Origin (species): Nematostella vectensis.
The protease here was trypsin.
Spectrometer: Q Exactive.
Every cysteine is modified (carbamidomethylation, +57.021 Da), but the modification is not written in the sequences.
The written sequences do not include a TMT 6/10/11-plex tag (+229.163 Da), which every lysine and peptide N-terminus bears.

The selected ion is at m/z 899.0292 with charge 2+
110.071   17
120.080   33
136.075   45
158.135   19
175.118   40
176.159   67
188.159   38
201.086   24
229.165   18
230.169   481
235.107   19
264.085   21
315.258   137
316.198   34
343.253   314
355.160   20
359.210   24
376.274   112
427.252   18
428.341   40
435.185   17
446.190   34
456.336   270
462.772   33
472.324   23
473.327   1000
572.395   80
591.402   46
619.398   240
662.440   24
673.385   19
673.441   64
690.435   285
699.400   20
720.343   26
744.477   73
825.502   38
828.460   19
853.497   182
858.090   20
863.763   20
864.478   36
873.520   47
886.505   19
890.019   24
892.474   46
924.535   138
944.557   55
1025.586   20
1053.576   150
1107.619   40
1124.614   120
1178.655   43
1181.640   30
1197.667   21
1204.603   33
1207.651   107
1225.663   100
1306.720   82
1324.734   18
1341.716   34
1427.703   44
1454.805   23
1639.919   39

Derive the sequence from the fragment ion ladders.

Taking the precursor at m/z 899.0292 with its charge of 2+, we get a neutral mass of 1796.044 Da.

Beginning at water plus a proton (19.018), read the y ions from the C-terminus:
y1 376.274: +357.256 = K(+229.16)
y2 473.327: +97.053 = P
y3 572.395: +99.068 = V
y4 673.441: +101.046 = T
y5 744.477: +71.036 = A
y6 873.520: +129.043 = E
y7 944.557: +71.037 = A
y8 1107.619: +163.062 = Y
y9 1178.655: +71.036 = A
y10 1341.716: +163.061 = Y
y11 1454.805: +113.089 = L/I
From: last y ion; to: whole peptide (MH+); difference: 342.25 = L/I with the terminal +229.16

b ladder from the N-terminus, baseline proton = 1.007:
b1 343.253: +342.246 = L/I with the terminal +229.16
b2 456.336: +113.083 = L/I
b3 619.398: +163.062 = Y
b4 690.435: +71.037 = A
b5 853.497: +163.062 = Y
b6 924.535: +71.038 = A
b7 1053.576: +129.041 = E
b8 1124.614: +71.038 = A
b9 1225.663: +101.049 = T
b10 1324.734: +99.071 = V
Between the last b ion and the whole peptide (MH+ - H2O): 454.31 = a gap (could be K(+229.16) + P, in either order)

The peptide assignment is LLYAYAEATVPK, for which the calculated mass is 1796.049 Da. These steps cannot tell L from I.

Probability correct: 0.99
Peak labels: 473.327 (y2), 230.169 (whole tag), 343.253 (b1), 690.435 (b4), 456.336 (b2), 619.398 (b3), 853.497 (b5), 1053.576 (b7), 924.535 (b6), 315.258 (a1), 1124.614 (b8), 376.274 (y1), 1207.651 (b9-H2O), 1225.663 (b9), 1306.720 (b10-H2O), 572.395 (y3), 744.477 (y5), 673.441 (y4), 944.557 (y7), 873.520 (y6), 591.402 (a3), 136.075 (immonium Y), 1178.655 (y9), 1107.619 (y8), 428.341 (a2), 825.502 (a5), 1341.716 (y10), 890.019 (precursor-H2O++), 201.086 (int. AE), 662.440 (a4), 1454.805 (y11), 1197.667 (a9), 1025.586 (a7), 235.107 (int. YA), 1324.734 (b10), 435.185 (int. AYAE)